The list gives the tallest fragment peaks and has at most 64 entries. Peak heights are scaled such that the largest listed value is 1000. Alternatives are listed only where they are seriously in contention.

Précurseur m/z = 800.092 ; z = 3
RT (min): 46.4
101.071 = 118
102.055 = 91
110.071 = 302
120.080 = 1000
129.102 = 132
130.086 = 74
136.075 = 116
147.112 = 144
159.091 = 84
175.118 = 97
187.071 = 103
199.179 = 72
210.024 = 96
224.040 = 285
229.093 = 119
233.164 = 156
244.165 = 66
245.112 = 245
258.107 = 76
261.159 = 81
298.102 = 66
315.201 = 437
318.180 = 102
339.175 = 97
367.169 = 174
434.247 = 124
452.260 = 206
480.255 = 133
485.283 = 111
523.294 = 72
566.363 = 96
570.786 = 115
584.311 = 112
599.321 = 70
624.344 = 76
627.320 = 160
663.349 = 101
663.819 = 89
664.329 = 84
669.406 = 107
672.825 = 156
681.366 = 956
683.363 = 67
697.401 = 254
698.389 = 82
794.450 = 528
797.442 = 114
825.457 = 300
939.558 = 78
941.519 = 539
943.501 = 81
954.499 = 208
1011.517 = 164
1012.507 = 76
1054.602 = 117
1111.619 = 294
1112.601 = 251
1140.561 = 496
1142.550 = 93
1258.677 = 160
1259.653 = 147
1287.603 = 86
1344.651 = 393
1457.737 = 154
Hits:
- ALRDQLQEGEFGLFLGTAHPAK: 0.99
PTMs: none
Theoretical neutral mass: 2397.2441 Da
Matched intensity: 74%
Observed mass: 2397.254 Da
Residues whose order the peaks leave open: A1-Q5, P20-A21
Matched peaks: 147.112: y1+, 315.201: y3+, 452.260: y4+, 523.294: y5+, 624.344: y6+, 681.366: y7+, 794.450: y8+, 941.519: y9+, 1054.602: y10+, 1111.619: y11+, 1258.677: y12+, 584.311: b5+, 697.401: b6+, 825.457: b7+, 954.499: b8+, 1011.517: b9+, 1140.561: b10+, 570.786: b10++, 1344.651: b12+, 672.825: b12++, 1457.737: b13+, 129.102: y1-H2O+, 130.086: y1-NH3+, 434.247: y4-H2O+, 663.349: y7-H2O+, 663.819: b12-H2O++, 669.406: a6+, 187.071: internal-EG, 233.164: internal-LF-CO, 258.107: internal-QE, 261.159: internal-LF, 318.180: internal-FGL, 367.169: internal-GTAH, 101.071: immonium Q, 102.055: immonium E, 110.071: immonium H, 120.080: immonium F

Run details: Digestion protease: trypsin. Acquired on Q Exactive HF.